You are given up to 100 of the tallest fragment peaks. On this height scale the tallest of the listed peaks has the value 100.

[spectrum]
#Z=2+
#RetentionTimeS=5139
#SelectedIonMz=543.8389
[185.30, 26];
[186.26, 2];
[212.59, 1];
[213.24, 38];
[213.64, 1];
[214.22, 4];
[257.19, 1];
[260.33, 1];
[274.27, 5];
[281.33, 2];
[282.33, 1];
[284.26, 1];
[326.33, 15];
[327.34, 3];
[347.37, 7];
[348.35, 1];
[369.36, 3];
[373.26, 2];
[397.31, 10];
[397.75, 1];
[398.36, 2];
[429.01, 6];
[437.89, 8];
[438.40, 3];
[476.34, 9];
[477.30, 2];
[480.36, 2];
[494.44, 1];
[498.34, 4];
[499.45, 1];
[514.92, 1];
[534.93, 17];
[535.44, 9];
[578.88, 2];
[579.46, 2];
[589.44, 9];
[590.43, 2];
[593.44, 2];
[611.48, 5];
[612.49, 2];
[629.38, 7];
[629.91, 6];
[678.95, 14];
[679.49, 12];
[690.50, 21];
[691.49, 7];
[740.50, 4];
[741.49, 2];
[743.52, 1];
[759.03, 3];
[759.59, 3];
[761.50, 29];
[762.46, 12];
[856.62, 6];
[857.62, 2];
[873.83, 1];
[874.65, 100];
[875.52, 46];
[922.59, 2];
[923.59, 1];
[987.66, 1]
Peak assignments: y3 +SIK = 347.37, y4 +E = 476.34, y5 +L = 589.44, y6 +T = 690.50, y7 +A = 761.50, y8 +L = 874.65, y8²⁺ = 437.89, b2 +VI = 213.24, b3 +L = 326.33, b4 +A = 397.31, b5 +T = 498.34, b6 +L = 611.48, b7 +E = 740.50, y8-H2O = 856.62, b5-H2O = 480.36, b6-H2O = 593.44, b9-H2O = 922.59, a2 = 185.30, a4 = 369.36, p-H2O²⁺ = 534.93, y4 isotope = 477.30, b5 isotope = 499.45, y5 isotope = 590.43, b6 isotope = 612.49, y6 isotope = 691.49, b7 isotope = 741.49, y7 isotope = 762.46, y8 isotope = 875.52, b9-H2O isotope = 923.59
Ranking: {"VILATLESIK": "99%"}
Elemental formula: C50H91N11O15
Mass error: -5.9 ppm
Cleavages seen: 6 of 9
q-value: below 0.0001
Source protein: methionine adenosyltransferase (AB1Y20_005107, A0AB34J5M7)
Residues: 257-266
Species: Prymnesium parvum
Precursor neutral mass: 1085.663 Da
Residues whose order the peaks leave open: V1-I2, S8-K10

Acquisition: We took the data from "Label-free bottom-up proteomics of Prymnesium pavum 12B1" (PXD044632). The sample under study is from Prymnesium parvum. Recorded for this sample: strain: 12B1; material: lyophilized cell pellet; extract: tryptic peptides (urea/SDS lysate). Proteins were subjected to digestion with trypsin. The spectra come from Orbitrap Fusion, and fragmentation was by CID. The fragment scans are low resolution (about ±0.5 m/z).